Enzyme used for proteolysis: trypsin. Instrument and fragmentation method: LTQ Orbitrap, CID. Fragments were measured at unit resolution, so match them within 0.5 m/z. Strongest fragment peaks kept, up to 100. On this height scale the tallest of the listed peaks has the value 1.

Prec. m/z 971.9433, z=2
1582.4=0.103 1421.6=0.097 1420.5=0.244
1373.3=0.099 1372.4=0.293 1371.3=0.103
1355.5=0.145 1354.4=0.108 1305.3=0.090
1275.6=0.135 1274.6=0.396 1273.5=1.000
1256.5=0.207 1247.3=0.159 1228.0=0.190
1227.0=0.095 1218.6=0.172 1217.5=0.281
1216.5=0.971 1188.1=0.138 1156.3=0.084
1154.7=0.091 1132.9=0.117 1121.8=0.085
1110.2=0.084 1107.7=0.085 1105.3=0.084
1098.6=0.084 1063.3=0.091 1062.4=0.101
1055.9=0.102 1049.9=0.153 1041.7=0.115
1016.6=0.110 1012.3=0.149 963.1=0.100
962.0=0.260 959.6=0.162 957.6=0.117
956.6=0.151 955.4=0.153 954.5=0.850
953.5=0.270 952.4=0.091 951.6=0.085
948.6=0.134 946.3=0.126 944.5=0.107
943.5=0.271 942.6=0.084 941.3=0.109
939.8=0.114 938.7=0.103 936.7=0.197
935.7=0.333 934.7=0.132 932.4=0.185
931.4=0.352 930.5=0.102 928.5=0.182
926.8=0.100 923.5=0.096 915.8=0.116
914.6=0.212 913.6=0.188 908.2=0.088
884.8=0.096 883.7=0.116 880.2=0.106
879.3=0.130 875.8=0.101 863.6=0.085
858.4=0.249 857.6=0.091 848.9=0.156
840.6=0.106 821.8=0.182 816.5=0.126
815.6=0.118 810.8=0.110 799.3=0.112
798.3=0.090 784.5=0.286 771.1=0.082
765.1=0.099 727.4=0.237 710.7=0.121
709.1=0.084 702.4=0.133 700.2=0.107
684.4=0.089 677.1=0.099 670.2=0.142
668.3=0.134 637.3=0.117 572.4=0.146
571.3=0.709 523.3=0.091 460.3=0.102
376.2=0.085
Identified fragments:
m/z 376.2: b3
m/z 523.3: b4
m/z 571.3: y5
m/z 572.4: y5 iso1
m/z 637.3: y12++
m/z 670.2: b5
m/z 710.7: y13++
m/z 727.4: b6
m/z 784.5: y14++
m/z 799.3: y7-NH3
m/z 816.5: y7
m/z 848.9: y15++
m/z 931.4: y8
m/z 932.4: y8 iso1
m/z 1062.4: y9
m/z 1216.5: y11
m/z 1217.5: y11 iso1
m/z 1256.5: y12-NH3
m/z 1273.5: y12
m/z 1274.6: y12 iso1
m/z 1355.5: b12-NH3
m/z 1372.4: b12
m/z 1373.3: b12 iso1
m/z 1420.5: y13
m/z 1421.6: y13 iso1
Best match: FVEFFGPGMDNMPLADR
Match probability: 99%
Modifications: none; Chemical formula: C88H127N21O25S2; Calculated monoisotopic mass: 1941.8753 Da; Bonds covered: 9 of 16; Measured neutral mass: 1941.872 Da; Order not shown by the fragments: F1-V2, P7-G8, N11-M12, P13-R17